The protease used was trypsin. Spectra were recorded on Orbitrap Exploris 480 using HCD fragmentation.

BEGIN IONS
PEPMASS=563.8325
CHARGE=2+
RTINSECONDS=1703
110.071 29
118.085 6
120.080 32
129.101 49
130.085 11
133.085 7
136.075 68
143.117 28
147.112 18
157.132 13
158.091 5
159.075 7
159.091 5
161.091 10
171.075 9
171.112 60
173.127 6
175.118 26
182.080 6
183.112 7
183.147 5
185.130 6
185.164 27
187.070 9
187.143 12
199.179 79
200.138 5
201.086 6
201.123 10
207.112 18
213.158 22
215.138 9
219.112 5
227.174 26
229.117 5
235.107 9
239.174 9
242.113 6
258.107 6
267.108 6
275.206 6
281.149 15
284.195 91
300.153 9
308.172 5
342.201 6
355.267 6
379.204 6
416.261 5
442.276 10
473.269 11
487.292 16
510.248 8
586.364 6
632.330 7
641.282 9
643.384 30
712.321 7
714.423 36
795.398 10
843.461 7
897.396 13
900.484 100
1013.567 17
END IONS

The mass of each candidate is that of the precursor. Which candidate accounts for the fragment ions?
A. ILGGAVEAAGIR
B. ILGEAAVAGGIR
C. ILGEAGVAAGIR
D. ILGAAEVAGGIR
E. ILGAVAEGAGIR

The answer is C.

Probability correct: 99%
Assignments:
ion	m/z
y1	175.118
y4	416.261
y5	487.292
y6	586.364
y7	643.384
y8	714.423
y9	843.461
y10	900.484
y11	1013.567
b2	227.174
b3	284.195
y1-NH3	158.091
a2	199.179
internal-GEA	258.107
internal-LGE	300.153